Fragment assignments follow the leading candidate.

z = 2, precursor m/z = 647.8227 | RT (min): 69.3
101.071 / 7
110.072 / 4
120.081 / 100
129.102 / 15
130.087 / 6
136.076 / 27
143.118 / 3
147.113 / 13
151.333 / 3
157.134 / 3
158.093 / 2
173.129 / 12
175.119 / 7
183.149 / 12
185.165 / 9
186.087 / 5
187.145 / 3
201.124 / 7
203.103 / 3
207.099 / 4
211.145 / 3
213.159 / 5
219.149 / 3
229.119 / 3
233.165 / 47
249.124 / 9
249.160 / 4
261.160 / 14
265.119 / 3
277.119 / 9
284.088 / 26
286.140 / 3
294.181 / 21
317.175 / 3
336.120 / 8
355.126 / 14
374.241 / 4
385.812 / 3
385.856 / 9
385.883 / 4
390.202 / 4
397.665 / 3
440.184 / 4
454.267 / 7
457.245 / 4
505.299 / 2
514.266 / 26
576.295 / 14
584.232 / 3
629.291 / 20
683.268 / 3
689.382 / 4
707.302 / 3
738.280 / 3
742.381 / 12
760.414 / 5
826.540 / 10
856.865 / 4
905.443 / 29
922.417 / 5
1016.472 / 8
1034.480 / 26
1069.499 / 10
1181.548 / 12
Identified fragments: 147.113 y1 +K, 294.181 y2 +F, 457.245 y3 +Y, 514.266 y4 +G, 629.291 y5 +D, 742.381 y6 +L, 905.443 y7 +Y, 1034.480 y8 +E, 1181.548 y9 +F, 261.160 b2 +IF, 390.202 b3 +E, 129.102 y1-H2O, 130.087 y1-NH3, 1016.472 y8-H2O, 233.165 a2, 201.124 int. LD-CO, 229.119 int. LD, 249.124 int. FE-CO, 277.119 int. FE, 286.140 int. LDG, 336.120 int. DGY, 440.184 int. FEY, 120.081 imm. F, 136.076 imm. Y
Top candidate: IFEYLDGYFK
ID confidence: 99%
Other contenders: none
Modified residues: none
Chemical formula: C65H87N11O17
Monoisotopic mass: 1293.6281 Da
Error: +2.1 ppm
Protein: Nucleotidyl transferase domain-containing protein (FUT82_15020, A0A0B7GYW3)
Protein positions: 225-234
Neutral mass: 1293.631 Da

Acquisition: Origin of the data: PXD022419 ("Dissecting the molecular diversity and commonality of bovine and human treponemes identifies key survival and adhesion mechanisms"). The protease here was trypsin. The mass spectrometer was Q Exactive.